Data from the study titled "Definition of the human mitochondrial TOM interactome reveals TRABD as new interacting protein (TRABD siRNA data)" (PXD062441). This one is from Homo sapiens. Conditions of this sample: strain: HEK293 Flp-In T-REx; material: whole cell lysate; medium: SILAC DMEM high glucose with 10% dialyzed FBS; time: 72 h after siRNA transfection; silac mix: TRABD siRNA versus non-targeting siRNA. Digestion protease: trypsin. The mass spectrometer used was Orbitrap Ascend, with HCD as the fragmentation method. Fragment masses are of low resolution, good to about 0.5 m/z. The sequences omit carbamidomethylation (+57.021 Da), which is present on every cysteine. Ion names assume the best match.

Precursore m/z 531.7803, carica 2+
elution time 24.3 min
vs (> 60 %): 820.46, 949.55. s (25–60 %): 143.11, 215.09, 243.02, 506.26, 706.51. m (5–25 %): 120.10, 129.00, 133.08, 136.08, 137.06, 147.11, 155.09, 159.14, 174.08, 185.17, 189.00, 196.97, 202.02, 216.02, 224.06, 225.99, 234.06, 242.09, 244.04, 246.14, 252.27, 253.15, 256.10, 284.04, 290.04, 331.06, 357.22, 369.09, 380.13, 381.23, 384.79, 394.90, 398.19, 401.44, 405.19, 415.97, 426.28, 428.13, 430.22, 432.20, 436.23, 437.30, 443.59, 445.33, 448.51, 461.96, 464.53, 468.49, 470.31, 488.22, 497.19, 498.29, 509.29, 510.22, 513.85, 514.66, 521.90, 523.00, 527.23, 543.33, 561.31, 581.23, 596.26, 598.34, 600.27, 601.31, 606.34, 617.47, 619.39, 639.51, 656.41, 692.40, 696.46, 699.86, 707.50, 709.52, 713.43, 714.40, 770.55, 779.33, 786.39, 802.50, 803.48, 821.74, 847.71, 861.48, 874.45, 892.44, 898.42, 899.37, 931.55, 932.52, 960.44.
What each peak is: y1 +K(+8) = 155.09; y2 +S = 242.09; y3 +Y = 405.19; y4 +T = 506.26; y5 +L = 619.39; y6 +S = 706.51; y7 +N = 820.46; y8 +E = 949.55; b2 +IE = 243.02; b3 +N = 357.22; y1-18 = 137.06; y4-18 = 488.22; y5-18 = 601.31; y7-18 = 802.50; y8-18 = 931.55; b4-18 = 426.28; a2 = 215.09; b7-18 or y7-17 = 803.48; parent-18^2 = 523.00; immonium Y = 136.08; y6 iso1 = 707.50
ID: IENSLTYSK(+8)
Assignment confidence: 0.99
Mods: a heavy SILAC label on K9
Calculated monoisotopic mass: 1061.5484 Da
Bonds covered: 8 of 8
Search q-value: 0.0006